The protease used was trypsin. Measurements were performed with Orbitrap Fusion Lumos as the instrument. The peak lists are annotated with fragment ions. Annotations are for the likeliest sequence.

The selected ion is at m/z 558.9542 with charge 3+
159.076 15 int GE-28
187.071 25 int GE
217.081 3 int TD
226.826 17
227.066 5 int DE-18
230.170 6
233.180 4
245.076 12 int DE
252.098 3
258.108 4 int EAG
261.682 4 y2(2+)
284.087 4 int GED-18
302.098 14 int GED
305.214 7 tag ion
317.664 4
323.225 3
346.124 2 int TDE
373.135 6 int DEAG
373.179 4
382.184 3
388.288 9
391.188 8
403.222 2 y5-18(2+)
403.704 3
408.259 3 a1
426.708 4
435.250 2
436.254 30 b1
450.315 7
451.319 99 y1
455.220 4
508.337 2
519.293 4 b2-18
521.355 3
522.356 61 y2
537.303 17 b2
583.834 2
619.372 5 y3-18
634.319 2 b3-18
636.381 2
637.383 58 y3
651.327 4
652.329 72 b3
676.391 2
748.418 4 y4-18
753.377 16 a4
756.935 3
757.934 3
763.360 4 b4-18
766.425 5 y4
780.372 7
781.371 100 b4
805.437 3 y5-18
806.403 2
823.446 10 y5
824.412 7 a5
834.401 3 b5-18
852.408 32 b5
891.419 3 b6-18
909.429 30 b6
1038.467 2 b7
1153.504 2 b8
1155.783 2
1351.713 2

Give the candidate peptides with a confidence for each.
[TMTpro]-MTDEAGEDAK[TMTpro]
Confidence in the match: near certain

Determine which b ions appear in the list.
b1, b2, b3, b4, b5, b6, b7 and b8.

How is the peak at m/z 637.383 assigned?
The ion y3 accounts for m/z 637.383: the last 3 residues (DAK), charge 1+.